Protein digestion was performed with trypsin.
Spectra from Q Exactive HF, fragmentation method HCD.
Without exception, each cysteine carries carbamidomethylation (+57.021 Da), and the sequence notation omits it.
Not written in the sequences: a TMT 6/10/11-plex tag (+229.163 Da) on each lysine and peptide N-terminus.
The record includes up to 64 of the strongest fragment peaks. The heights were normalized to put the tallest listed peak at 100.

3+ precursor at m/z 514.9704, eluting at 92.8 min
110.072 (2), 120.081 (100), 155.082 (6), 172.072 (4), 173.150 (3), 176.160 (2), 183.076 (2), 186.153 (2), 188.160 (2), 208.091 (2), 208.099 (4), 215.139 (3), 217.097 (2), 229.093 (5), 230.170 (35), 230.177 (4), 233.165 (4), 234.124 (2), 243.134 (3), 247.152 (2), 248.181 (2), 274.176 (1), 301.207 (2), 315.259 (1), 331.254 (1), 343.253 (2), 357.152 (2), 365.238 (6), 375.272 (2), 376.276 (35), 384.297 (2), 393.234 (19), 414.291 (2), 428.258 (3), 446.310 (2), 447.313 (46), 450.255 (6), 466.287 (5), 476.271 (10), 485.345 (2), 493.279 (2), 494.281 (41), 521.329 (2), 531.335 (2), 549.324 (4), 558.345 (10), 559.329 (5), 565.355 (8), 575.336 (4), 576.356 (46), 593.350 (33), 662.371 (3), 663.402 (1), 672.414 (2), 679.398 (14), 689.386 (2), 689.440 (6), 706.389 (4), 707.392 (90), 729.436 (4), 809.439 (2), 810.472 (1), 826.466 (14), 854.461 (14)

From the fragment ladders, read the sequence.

A neutral mass of 1541.889 Da follows from the precursor at m/z 514.9704 with charge 3+.

y-ion ladder, read starting at the C-terminus, from H2O plus a proton (19.018):
y1 376.276: +357.258 = K(+229.16)
y2 447.313: +71.037 = A
y3 576.356: +129.043 = E
y4 689.440: +113.084 = L/I
Last y ion to whole peptide (MH+): 853.46 = an unresolved gap

From a start of one proton (1.007), the b ions read from the N-terminal end:
b1 393.234: +392.227 = Y with the terminal +229.16
b2 494.281: +101.047 = T
b3 593.350: +99.069 = V
b4 707.392: +114.042 = N
b5 854.461: +147.069 = F

The match is YTVNFLEAK (calculated mass 1541.886 Da). The masses do not tell L from I, so that choice is not read from the ladders.

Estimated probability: 99%
Marked peaks: imm(F) (120.081), internal LE-CO (215.139), whole tag (230.170), internal LE (243.134), a_1 (365.238), y_1 (376.276), b_1 (393.234), y_2 (447.313), a_2 (466.287), b_2-H2O (476.271), b_2 (494.281), y_3-H2O (558.345), y_3-NH3 (559.329), a_3 (565.355), b_3-H2O (575.336), y_3 (576.356), b_3 (593.350), y_4-NH3 (672.414), a_4 (679.398), b_4-H2O (689.386), y_4 (689.440), b_4 (707.392), a_5 (826.466), b_5 (854.461)